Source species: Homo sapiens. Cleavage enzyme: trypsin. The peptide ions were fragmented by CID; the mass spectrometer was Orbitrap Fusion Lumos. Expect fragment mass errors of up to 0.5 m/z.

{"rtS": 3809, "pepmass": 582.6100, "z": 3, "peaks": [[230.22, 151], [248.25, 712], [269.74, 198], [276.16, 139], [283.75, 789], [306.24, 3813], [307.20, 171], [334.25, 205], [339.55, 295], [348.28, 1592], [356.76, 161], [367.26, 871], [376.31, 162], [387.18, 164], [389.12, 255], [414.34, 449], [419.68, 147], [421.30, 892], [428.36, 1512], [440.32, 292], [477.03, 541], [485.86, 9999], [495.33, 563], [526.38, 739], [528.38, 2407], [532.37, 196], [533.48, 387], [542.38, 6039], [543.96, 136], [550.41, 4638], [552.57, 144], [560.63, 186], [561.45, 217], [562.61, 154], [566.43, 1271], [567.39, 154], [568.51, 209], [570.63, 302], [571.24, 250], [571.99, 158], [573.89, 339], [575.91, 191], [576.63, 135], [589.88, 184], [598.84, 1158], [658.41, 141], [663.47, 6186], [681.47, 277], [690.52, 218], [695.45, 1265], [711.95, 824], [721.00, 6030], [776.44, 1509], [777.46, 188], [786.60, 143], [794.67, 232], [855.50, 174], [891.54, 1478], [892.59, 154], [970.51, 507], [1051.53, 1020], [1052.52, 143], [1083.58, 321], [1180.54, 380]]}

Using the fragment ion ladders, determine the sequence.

Taking the precursor at m/z 582.6100 with its charge of 3+, we get a neutral mass of 1744.808 Da.

y series read C-terminus first; origin at water plus a proton (19.018):
y2 306.24: +287.22 = a gap that may be M + R, or T + W (this step gives no order)
y3 421.30: +115.06 = D
y4 550.41: +129.11 = E
y6 776.44: +226.03 = a gap that may be E + P, or L/I + L/I (this step gives no order)
y7 891.54: +115.10 = D
y8 1051.53: +159.99 = C(+57.02)
y9 1180.54: +129.01 = E
From the final y ion to the full peptide (MH+): 565.28 = a gap of unknown composition

Beginning at a proton (1.007), read the b ions from the N-terminus:
b1 367.26: +366.25 = H with the terminal +229.16
b2 495.33: +128.07 = Q
b3 566.43: +71.10 = A
b4 695.45: +129.02 = E
b6 970.51: +275.06 = a gap that may be C(+57.02) + D, or F + Q, or M(+15.99) + Q (this step gives no order)
b7 1083.58: +113.07 = L/I

From b 1083.58, y 550.41 and the neutral mass: 112.83 = L/I

Partial sequence: (tmt)-HQAEC(cam)DLLED{287.22}. Mass does not tell L from I, so L stands for either.

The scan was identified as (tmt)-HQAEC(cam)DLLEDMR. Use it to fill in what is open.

287.22 = MR (calculated 287.142)
Its calculated mass is 1744.808 Da, and the precursor gives 1744.808.

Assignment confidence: 99%
What each peak is: 306.24: y2; 421.30: y3; 550.41: y4; 776.44: y6; 891.54: y7; 1051.53: y8; 526.38: y8++; 1180.54: y9; 690.52: y11++; 367.26: b1; 495.33: b2; 248.25: b2++; 566.43: b3; 283.75: b3++; 695.45: b4; 348.28: b4++; 428.36: b5++; 970.51: b6; 485.86: b6++; 1083.58: b7; 542.38: b7++; 598.84: b8++; 721.00: b10++; 681.47: y11-H2O++; 533.48: b7-H2O++; 711.95: b10-H2O++; 663.47: y5 or b9++; 567.39: b3 isotope; 777.46: y6 isotope; 892.59: y7 isotope; 1052.52: y8 isotope